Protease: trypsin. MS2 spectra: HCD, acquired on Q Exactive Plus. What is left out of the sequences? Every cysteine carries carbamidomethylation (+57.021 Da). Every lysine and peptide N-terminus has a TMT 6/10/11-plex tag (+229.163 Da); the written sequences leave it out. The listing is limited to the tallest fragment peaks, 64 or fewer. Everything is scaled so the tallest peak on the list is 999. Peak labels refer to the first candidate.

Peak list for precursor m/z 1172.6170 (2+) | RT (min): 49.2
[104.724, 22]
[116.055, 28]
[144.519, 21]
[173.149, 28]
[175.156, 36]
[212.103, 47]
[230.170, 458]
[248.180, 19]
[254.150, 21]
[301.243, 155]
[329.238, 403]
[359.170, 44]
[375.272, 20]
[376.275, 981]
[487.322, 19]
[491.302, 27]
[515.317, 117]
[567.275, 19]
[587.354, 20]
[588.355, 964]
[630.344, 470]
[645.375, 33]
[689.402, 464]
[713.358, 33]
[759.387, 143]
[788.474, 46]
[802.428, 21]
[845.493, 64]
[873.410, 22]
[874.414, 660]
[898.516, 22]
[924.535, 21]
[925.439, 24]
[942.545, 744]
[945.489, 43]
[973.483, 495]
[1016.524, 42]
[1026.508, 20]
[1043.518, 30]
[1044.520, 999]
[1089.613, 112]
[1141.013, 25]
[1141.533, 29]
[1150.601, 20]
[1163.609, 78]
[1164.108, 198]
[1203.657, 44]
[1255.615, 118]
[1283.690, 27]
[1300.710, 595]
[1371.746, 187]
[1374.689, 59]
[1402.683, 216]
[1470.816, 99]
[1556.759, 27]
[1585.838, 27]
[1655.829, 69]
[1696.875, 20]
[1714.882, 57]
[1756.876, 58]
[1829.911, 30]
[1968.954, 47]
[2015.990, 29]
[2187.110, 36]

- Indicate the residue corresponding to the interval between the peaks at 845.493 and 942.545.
  A difference of 97.052 is observed; it matches proline (P), residue mass 97.053.

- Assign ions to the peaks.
  376.275 y1 +K; 491.302 y2 +D; 588.355 y3 +P; 689.402 y4 +T; 788.474 y5 +V; 845.493 y6 +G; 942.545 y7 +P; 1089.613 y8 +F; 1203.657 y9 +N; 1300.710 y10 +P; 1371.746 y11 +A; 1470.816 y12 +V; 1585.838 y13 +D; 1714.882 y14 +E; 1829.911 y15 +D; 2015.990 y16 +W; 329.238 b1 +V; 515.317 b2 +W; 630.344 b3 +D; 759.387 b4 +E; 874.414 b5 +D; 973.483 b6 +V; 1044.520 b7 +A; 1255.615 b9 +PN; 1402.683 b10 +F; 1556.759 b12 +PG; 1655.829 b13 +V; 1756.876 b14 +T; 1968.954 b16 +PD; 924.535 y7-H2O; 1283.690 y10-NH3; 1696.875 y14-H2O; 1026.508 b7-H2O; 301.243 a1; 487.322 a2; 945.489 a6; 1016.524 a7; 1374.689 a10; 1163.609 precursor-H2O^2; 1164.108 precursor-NH3^2; 212.103 int(PN); 254.150 int(PGV); 359.170 int(PNF); 567.275 int(PGVTPD); 230.170 whole tag

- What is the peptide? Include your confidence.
  VWDEDVAPNFPGVTPDK (confident)

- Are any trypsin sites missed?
  No site was missed.

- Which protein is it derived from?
  phosphoglycolate phosphatase (E8L03_13645, A0ABX6NGZ7), residues 148 to 164; the same sequence is also encoded elsewhere (other genes: 1).